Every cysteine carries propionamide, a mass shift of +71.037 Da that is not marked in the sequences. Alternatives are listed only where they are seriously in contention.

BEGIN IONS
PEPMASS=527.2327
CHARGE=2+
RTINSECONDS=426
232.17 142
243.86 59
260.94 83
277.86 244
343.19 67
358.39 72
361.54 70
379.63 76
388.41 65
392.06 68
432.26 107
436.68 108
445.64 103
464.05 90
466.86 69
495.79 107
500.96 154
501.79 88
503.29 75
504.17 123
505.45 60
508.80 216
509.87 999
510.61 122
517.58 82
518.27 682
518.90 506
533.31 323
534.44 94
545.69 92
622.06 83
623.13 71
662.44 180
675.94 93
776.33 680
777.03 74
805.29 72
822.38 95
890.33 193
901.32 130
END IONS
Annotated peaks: y2 232.17, y3-H2O 343.19, b3 392.06, y4 432.26, y8-H2O(2+) 436.68, y8(2+) 445.64, b4-H2O 503.29, b4-NH3 504.17, parent-H2O(2+) 518.27, y5 533.31, y5 13C 534.44, y6 662.44, y7 776.33, b7-NH3 805.29, b7 822.38, y8 890.33
Assignment: YNNETAEGR (99%)
Elemental formula: C42H64N14O18; Mass error: -1.4 ppm; Matched intensity: 46%; From protein: OmpA family protein (Defa_02150, A0ABQ0E4T6); Organism: Desulfovibrio falkowii

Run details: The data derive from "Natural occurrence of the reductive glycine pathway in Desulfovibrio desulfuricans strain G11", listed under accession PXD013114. Organism of origin: Desulfovibrio falkowii. The sample: strain: G11 (DSM 7057); material: cells; medium: heterotrophic (acetate/H2/CO2/sulphate); time: late exponential phase. The protease used was trypsin. The spectra come from LTQ Orbitrap, and fragmentation was by CID. Fragment tolerance: 0.5 m/z.